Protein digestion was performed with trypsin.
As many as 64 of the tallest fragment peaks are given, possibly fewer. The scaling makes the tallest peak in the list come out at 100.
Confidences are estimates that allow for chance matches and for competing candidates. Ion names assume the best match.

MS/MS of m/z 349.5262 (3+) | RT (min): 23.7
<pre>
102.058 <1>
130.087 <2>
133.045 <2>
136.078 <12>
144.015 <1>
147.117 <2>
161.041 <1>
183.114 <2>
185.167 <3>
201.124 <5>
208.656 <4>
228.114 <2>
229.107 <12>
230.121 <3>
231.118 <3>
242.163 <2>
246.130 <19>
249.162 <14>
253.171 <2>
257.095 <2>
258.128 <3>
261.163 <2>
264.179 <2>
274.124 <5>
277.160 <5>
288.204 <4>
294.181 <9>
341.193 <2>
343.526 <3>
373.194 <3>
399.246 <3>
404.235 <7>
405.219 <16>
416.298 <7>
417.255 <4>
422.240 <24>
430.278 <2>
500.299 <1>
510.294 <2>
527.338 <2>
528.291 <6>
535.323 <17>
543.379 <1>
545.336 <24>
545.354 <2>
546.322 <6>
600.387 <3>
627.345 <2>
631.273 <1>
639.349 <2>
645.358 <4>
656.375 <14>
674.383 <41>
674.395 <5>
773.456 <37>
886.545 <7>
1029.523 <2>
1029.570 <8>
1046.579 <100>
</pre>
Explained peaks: 130.087 [y1-17] | 133.045 [a1] | 208.656 [y3(2+)] | 246.130 [a2] | 274.124 [b2] | 343.526 [precursor-18(3+)] | 373.194 [b3] | 416.298 [y3] | 527.338 [y4-18] | 545.336 [y4] | 631.273 [b5] | 656.375 [y5-18] | 674.383 [y5] | 773.456 [y6] | 886.545 [y7] | 1046.579 [precursor]
Proposed peptide: C(cam)LVEELRK (99%)
Modifications: carbamidomethylation on C1 | Chemical formula: C44H79N13O14S | Share of listed intensity explained: 57% | Bond coverage: 5 of 7 | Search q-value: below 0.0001 | Residues whose order the peaks leave open: L6-K8